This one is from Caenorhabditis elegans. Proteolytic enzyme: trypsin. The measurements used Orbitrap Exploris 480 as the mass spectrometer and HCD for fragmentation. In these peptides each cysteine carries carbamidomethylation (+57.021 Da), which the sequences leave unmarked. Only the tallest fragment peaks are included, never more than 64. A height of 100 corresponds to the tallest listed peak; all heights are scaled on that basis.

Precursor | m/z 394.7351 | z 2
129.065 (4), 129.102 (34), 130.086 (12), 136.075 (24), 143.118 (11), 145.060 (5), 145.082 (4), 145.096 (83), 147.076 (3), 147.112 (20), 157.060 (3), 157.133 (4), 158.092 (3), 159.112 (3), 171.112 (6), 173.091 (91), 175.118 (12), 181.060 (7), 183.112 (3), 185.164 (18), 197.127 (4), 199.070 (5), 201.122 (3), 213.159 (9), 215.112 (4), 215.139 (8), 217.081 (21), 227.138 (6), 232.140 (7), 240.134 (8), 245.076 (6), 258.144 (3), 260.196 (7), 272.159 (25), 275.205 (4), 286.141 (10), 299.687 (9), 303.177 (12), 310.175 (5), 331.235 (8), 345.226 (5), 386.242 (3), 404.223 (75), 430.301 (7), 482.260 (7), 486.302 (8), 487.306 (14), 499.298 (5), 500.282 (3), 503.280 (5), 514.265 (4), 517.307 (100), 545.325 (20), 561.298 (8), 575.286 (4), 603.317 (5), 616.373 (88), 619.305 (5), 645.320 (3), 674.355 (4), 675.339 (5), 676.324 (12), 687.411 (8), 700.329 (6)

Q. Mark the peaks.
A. 175.118 (y1+ +R), 232.140 (y2+ +G), 303.177 (y3+ +A), 404.223 (y4+ +T), 517.307 (y5+ +L), 616.373 (y6+ +V), 687.411 (y7+ +A), 173.091 (b2+ +TA), 272.159 (b3+ +V), 158.092 (y1-NH3+), 215.112 (y2-NH3+), 499.298 (y5-H2O+), 500.282 (y5-NH3+), 299.687 (y6-H2O++), 145.096 (a2+), 129.065 (internal AG), 143.118 (internal AV-CO), 171.112 (internal AV), 185.164 (internal VL-CO), 197.127 (internal LT-H2O), 213.159 (internal VL), 215.139 (internal LT)

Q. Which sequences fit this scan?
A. TAVLTAGR - near certain, 99%

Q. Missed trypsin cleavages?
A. Zero.

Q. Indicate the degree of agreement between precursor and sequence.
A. Against the calculated m/z of 394.7349, the error is +0.6 ppm.

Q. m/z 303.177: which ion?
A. Assignment for m/z 303.177: y3+, i.e. the last 3 residues (AGR), charge 1+.

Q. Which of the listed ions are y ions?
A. y1, y2, y3, y4, y5, y6 and y7.